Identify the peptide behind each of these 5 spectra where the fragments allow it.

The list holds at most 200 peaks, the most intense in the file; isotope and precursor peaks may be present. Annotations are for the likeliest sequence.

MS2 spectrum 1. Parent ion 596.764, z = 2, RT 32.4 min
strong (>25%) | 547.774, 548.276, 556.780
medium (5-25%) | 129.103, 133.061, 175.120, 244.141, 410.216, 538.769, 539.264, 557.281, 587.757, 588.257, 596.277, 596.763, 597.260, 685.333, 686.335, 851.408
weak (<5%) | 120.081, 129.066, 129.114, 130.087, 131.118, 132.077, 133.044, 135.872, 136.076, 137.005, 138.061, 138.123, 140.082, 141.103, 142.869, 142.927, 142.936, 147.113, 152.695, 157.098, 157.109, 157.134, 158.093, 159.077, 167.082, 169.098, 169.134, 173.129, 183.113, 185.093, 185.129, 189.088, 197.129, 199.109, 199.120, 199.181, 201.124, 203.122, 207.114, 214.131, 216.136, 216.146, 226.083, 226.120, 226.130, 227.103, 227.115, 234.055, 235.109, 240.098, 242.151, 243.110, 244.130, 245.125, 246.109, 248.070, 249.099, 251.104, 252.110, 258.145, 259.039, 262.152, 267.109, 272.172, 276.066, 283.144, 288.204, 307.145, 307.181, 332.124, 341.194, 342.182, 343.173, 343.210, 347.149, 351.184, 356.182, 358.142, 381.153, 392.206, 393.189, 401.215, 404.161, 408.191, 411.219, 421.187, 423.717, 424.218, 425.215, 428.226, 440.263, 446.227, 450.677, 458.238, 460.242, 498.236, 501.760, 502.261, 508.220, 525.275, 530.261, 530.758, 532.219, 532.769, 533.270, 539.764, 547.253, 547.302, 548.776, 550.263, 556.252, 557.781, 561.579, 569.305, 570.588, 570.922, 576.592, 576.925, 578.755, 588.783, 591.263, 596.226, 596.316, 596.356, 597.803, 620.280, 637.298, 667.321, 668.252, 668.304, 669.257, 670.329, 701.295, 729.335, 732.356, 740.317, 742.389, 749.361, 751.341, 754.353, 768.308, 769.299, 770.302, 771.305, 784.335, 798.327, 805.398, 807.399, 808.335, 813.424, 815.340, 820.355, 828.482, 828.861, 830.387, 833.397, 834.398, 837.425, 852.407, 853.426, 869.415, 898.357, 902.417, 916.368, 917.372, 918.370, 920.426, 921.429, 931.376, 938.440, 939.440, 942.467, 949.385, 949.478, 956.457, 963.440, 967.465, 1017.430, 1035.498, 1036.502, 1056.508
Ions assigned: 129.11 (a1) | 136.08 (imm Y) | 157.10 (int(SP-CO)) | 157.11 (y1-H2O) | 158.09 (y1-NH3) | 167.08 (int(SP-H2O)) | 175.12 (y1) | 185.09 (int(SP)) | 216.15 (a2) | 226.13 (b2-H2O) | 227.12 (b2-NH3) | 244.14 (b2) | 245.13 (y2-NH3) | 251.10 (int(YS)) | 262.15 (y2) | 341.19 (b3) | 343.17 (y5^2) | 408.19 (y3-NH3) | 410.22 (b4-H3PO4) | 411.22 (b4-H3PO4 M+1) | 425.22 (y3) | 547.77 (p-H3PO4^2) | 548.28 (p-H3PO4^2 M+1) | 548.78 (p-H3PO4^2 M+2) | 587.76 (p-H2O^2) | 588.26 (p-H2O^2 M+1) | 596.76 (p^2) | 597.26 (p^2 M+1) | 667.32 (y5-H2O) | 668.30 (y5-NH3) | 670.33 (b6-H3PO4) | 685.33 (y5) | 686.34 (y5 M+1) | 740.32 (a6) | 754.35 (y6-H3PO4) | 768.31 (b6) | 833.40 (b7-H3PO4) | 834.40 (b7-H3PO4 M+1) | 851.41 (y7-H3PO4) | 852.41 (y7-H3PO4 M+1) | 920.43 (b8-H3PO4) | 921.43 (b8-H3PO4 M+1) | 931.38 (b7) | 938.44 (y8-H3PO4) | 939.44 (y8-H3PO4 M+1) | 949.39 (y7)
Interpretation: RSPS[Phospho]PYYSR
Posterior probability: 98%

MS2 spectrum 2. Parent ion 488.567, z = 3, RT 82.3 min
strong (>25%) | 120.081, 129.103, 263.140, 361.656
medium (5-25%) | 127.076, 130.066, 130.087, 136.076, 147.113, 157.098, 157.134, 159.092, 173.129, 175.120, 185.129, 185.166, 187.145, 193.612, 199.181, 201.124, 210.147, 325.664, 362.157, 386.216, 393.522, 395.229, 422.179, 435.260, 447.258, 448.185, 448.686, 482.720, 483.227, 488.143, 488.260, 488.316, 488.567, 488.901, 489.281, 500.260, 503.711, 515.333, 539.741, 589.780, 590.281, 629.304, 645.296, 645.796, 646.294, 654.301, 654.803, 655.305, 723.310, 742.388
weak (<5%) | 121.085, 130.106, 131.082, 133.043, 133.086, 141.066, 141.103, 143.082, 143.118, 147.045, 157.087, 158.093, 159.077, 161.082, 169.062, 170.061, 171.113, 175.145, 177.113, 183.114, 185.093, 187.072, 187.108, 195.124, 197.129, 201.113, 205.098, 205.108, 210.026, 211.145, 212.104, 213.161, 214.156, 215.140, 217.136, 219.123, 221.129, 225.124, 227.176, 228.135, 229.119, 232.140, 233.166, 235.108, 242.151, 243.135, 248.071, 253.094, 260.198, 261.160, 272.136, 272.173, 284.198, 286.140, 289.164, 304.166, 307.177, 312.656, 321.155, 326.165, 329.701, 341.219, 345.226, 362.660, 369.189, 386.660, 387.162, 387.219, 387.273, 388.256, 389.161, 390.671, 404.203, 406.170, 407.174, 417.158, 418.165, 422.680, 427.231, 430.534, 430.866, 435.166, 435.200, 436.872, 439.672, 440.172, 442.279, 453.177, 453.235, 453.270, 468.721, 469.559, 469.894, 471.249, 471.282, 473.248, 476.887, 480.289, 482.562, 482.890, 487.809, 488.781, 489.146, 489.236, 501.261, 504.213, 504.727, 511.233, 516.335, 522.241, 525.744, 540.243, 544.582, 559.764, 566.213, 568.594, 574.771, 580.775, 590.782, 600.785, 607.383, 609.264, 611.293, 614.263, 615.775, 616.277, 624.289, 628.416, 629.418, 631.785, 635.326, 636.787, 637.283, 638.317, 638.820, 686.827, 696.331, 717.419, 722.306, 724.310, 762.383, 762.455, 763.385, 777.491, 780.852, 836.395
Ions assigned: 129.10 (a2) | 130.11 (a2 M+1) | 157.10 (b2) | 158.09 (y1-NH3) | 175.12 (y1) | 193.61 (y3^2) | 272.14 (y2-NH3) | 284.20 (int(GLI)) | 286.14 (b3) | 289.16 (y2) | 369.19 (y3-NH3) | 386.22 (y3) | 387.22 (y3 M+1) | 393.52 (y10^3) | 439.67 (y7-NH3^2) | 440.17 (y7-NH3^2 M+1) | 448.19 (y7^2) | 448.69 (y7^2 M+1) | 469.56 (y12^3) | 469.89 (y12^3 M+1) | 482.56 (p-H2O^3) | 482.89 (p-NH3^3) | 488.57 (p^3) | 488.90 (p^3 M+1) | 489.24 (p^3 M+2) | 500.26 (y4) | 501.26 (y4 M+1) | 504.73 (y8^2) | 580.78 (y10-H2O^2) | 589.78 (y10^2) | 590.28 (y10^2 M+1) | 590.78 (y10^2 M+2) | 611.29 (y5-H2O) | 629.30 (y5) | 645.30 (y11-H2O^2) | 645.80 (y11-H2O^2 M+1) | 646.29 (y11-H2O^2 M+2) | 654.30 (y11^2) | 654.80 (y11^2 M+1) | 655.31 (y11^2 M+2) | 722.31 (b7) | 742.39 (y6)
Interpretation: GVEGLIDIENPNR and a calcium ion in place of two protons (+37.947 Da), position not fixed by the fragments
Posterior probability: 90%

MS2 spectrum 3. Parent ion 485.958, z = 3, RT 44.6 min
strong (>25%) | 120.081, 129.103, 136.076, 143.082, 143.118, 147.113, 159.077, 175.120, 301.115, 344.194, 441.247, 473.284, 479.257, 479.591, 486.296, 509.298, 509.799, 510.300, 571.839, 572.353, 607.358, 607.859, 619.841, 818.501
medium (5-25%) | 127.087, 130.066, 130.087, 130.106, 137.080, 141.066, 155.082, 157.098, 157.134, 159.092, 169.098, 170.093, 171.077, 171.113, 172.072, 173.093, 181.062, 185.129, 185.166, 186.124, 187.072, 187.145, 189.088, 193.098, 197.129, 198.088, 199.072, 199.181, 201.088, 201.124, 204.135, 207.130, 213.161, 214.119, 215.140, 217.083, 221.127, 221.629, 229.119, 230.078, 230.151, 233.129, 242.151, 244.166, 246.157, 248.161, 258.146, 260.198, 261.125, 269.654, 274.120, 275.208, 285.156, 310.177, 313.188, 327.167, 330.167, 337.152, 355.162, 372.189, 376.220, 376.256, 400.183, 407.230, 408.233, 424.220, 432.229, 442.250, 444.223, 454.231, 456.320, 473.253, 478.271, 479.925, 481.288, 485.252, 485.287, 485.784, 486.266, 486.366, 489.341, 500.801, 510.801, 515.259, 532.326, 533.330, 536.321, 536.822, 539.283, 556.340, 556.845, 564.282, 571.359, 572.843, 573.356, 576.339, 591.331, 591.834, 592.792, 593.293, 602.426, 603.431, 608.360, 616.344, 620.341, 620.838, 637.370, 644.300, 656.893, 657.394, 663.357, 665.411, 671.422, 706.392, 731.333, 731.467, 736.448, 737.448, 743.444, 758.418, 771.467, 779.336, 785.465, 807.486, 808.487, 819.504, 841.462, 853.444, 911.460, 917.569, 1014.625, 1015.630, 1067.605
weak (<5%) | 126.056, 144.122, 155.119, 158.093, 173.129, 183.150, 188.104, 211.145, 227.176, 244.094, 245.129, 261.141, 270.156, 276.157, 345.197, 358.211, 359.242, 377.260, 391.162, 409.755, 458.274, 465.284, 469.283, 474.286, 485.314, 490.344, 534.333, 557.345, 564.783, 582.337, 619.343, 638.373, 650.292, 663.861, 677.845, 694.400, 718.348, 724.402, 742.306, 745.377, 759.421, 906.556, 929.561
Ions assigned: 158.09 (y1-NH3) | 175.12 (y1) | 242.15 (b2) | 246.16 (y2) | 313.19 (b3) | 424.22 (b4-NH3) | 441.25 (b4) | 442.25 (b4 M+1) | 458.27 (y9^2) | 532.33 (y5) | 533.33 (y5 M+1) | 534.33 (y5 M+2) | 571.84 (y11^2) | 607.36 (y12^2) | 607.86 (y12^2 M+1) | 608.36 (y12^2 M+2) | 1014.63 (y10) | 1015.63 (y10 M+1)
Interpretation: LQAQVRIGGKGTAR selected as M+1
Posterior probability: 45%
Alternatives: none of these (confidence 55%)

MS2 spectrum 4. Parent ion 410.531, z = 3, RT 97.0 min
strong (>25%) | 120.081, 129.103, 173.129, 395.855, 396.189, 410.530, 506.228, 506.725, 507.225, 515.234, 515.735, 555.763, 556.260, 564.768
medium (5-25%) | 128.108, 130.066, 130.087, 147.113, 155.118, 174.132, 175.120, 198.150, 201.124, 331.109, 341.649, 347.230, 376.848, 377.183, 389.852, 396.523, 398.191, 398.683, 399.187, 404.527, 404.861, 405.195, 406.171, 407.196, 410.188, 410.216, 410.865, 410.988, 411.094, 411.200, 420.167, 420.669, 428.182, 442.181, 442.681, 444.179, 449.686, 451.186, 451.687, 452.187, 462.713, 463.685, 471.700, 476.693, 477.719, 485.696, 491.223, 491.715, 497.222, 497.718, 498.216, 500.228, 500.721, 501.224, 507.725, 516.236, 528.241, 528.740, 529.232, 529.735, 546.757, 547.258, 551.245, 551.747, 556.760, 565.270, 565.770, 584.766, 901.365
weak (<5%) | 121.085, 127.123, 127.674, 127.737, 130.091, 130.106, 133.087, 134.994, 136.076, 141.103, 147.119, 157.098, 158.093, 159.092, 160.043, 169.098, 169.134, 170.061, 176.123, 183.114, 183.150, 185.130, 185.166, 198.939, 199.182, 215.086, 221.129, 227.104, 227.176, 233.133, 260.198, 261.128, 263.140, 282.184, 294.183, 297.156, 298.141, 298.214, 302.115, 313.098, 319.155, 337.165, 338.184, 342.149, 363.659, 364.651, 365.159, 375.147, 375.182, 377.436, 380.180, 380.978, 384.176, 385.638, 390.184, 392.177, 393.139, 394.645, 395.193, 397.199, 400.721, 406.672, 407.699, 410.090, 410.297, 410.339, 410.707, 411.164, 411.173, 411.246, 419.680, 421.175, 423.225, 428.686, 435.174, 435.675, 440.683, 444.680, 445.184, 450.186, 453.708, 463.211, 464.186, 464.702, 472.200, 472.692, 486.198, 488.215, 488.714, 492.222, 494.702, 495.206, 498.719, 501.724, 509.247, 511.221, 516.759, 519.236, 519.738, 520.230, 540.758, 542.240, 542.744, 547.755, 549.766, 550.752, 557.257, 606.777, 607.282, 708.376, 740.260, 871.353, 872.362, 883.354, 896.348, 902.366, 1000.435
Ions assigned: 129.10 (y1-H2O) | 130.09 (y1-NH3) | 147.11 (y1) | 159.09 (imm W) | 173.13 (a2) | 174.13 (a2 M+1) | 183.11 (b2-H2O) | 201.12 (b2) | 260.20 (y2) | 347.23 (y3) | 376.85 (y9^3) | 377.18 (y9^3 M+1) | 398.19 (y6-H2O^2) | 398.68 (y6-NH3^2) | 399.19 (y6-NH3^2 M+1) | 404.53 (p-H2O^3) | 404.86 (p-H2O^3 M+1) | 405.20 (p-H2O^3 M+2) | 407.20 (y6^2) | 407.70 (y6^2 M+1) | 410.53 (p^3) | 410.87 (p^3 M+1) | 462.71 (y7-H2O^2) | 463.21 (y7-H2O^2 M+1) | 506.23 (y8-H2O^2) | 515.23 (y8^2) | 515.74 (y8^2 M+1) | 516.24 (y8^2 M+2) | 555.76 (y9-H2O^2) | 556.26 (y9-H2O^2 M+1) | 556.76 (y9-H2O^2 M+2) | 557.26 (y9-H2O^2 M+3) | 564.77 (y9^2) | 565.27 (y9^2 M+1) | 565.77 (y9^2 M+2) | 883.35 (b7)
Interpretation: TVSEWLESIK + a calcium ion in place of two protons (+37.947 Da) (site open)
Posterior probability: 90%

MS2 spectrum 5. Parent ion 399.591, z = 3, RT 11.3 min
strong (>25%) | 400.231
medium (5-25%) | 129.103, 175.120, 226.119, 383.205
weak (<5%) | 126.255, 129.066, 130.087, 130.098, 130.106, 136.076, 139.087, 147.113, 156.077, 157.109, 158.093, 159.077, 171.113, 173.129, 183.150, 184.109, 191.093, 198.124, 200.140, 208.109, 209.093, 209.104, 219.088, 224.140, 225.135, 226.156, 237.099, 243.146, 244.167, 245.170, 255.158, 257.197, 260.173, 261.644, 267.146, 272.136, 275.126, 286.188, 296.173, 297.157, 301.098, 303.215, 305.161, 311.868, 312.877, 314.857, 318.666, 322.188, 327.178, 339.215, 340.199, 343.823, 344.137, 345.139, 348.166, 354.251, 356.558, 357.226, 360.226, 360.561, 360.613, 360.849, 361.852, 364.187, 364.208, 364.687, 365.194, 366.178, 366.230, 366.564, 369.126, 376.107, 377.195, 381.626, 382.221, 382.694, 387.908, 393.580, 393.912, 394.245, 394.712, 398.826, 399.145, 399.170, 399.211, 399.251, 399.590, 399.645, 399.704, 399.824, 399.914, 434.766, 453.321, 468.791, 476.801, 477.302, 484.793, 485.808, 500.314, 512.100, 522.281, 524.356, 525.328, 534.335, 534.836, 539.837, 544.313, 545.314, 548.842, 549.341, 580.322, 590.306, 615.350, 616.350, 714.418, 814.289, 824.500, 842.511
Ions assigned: 129.10 (y1-H2O) | 130.09 (y1-NH3) | 130.11 (y1-H2O M+1) | 147.11 (y1) | 226.16 (b2) | 244.17 (y2) | 245.17 (y2 M+1) | 354.25 (b3) | 356.56 (y11^3) | 393.58 (p-NH3^3) | 393.91 (p-NH3^3 M+1) | 394.25 (p-NH3^3 M+2) | 476.80 (b10^2) | 477.30 (b10^2 M+1) | 485.81 (y10^2) | 525.33 (b11^2) | 534.34 (y11^2) | 534.84 (y11^2 M+1) | 544.31 (y6) | 545.31 (y6 M+1) | 615.35 (y7) | 616.35 (y7 M+1) | 714.42 (y8) | 824.50 (y9-H2O) | 842.51 (y9)
Interpretation: KPKKVAGAATPK selected as M+1
Posterior probability: 99%

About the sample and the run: The sample comes from Homo sapiens. The proteins were cleaved with trypsin. Acquisition details: instrument Q Exactive, fragmentation HCD.